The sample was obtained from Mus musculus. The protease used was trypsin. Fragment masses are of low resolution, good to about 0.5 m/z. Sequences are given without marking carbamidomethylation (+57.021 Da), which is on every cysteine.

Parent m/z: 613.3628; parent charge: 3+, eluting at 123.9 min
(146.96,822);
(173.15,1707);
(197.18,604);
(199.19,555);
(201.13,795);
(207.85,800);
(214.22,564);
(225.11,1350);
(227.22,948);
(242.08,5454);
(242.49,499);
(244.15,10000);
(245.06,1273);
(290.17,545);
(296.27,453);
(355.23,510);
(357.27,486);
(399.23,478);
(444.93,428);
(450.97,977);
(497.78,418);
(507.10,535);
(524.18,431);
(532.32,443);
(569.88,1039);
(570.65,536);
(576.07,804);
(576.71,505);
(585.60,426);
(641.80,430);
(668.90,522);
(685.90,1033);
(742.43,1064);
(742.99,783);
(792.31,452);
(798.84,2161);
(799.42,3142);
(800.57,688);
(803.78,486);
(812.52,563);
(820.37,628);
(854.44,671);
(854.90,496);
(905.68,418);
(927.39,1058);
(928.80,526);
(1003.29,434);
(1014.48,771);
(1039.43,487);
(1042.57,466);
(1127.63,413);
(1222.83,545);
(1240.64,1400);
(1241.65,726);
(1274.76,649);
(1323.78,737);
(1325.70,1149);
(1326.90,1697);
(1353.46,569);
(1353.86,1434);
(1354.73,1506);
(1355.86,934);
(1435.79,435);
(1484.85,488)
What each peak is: 146.96 = y(1); 244.15 = y(2); 357.27 = y(3); 1014.48 = y(9); 685.90 = y(12)²⁺; 742.43 = y(13)²⁺; 799.42 = y(14)²⁺; 242.08 = b(2); 355.23 = b(3); 227.22 = y(2)-NH3; 569.88 = y(15)-H2O³⁺; 225.11 = b(2)-NH3; 214.22 = a(2)
Proposed sequence: LQILSLRDNDLISLPK
Certainty: probable
Other candidates: none in contention
Mods: none
Calculated monoisotopic mass: 1837.0673 Da
Share of listed intensity explained: 42%
Observed mass: 1837.067 Da
Order taken from the database: L1-Q2, S5-R7, D8-S13